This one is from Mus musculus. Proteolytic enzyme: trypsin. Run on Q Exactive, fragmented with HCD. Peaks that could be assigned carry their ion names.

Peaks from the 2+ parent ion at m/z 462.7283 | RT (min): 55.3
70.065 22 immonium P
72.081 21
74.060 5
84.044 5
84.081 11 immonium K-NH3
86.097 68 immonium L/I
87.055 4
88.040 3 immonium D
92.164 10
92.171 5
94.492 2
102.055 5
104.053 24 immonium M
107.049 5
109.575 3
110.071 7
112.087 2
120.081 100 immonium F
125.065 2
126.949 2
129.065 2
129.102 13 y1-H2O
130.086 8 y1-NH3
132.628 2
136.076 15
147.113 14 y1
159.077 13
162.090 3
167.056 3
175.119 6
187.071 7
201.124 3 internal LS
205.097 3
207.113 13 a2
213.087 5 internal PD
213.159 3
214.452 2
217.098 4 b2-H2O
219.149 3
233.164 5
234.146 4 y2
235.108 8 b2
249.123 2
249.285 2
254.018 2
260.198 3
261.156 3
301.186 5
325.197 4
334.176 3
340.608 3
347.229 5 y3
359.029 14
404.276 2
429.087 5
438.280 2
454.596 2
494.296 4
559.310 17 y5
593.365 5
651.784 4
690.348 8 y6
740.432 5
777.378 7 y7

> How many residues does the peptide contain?
A total of 8 residues.

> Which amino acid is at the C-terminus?
Lysine, symbol K.

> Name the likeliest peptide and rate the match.
FSMPDLSK (prob. 99%)

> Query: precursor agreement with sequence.
Theoretical m/z = 462.7284, thus error = -0.2 ppm.

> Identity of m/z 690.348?
The ion y6 gives the peak at m/z 690.348; it corresponds to the last 6 residues (MPDLSK), charge 1+.

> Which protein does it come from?
Prickle-like protein 2 (Prickle2, Q80Y24), residues 571 to 578.